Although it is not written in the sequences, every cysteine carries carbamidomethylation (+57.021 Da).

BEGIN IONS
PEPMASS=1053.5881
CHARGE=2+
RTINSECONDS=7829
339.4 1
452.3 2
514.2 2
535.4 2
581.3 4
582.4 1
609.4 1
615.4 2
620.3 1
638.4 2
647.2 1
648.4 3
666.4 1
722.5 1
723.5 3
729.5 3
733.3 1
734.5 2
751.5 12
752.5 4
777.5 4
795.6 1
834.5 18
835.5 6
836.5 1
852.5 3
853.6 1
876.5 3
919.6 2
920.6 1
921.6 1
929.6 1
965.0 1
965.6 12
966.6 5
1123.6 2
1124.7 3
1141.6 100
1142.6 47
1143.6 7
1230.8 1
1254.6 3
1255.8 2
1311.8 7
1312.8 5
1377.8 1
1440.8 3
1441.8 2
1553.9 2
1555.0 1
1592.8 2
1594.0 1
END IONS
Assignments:
1141.6 → y10+
1142.6 → y10+ isotope
834.5 → b8-H2O+
965.6 → b9+
1311.8 → y12+
1312.8 → y12+ isotope
966.6 → b9+ isotope
1254.6 → y11+
729.5 → y6+
1440.8 → y13+
876.5 → y7+
1124.7 → y10-NH3+
648.4 → b6-H2O+
852.5 → b8+
1255.8 → y11+ isotope
1441.8 → y13+ isotope
638.4 → a6+
615.4 → y5+
853.6 → b8+ isotope
1230.8 → b12+
Leading candidate: TIPQLLEGLPPAFNTPEIR [high, 99%]
Modifications: none; Formula: C97H156N24O28; Precursor mass error: +4.5 ppm; Intensity explained: 75%; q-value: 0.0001; Residues the ladder does not order: T1-L6, P10-A12, T15-R19

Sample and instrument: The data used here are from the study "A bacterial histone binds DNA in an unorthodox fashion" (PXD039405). Recorded for this sample: organism: Bdellovibrio bacteriovorus; material: cells; extract: sucrose gradient top fraction (soluble cytosolic proteins); method: LTQ Orbitrap Velos, CID, 120 min stepped gradient. The peptides result from digestion with trypsin. Fragmentation mode: CID. Fragment masses are of low resolution, good to about 0.5 m/z.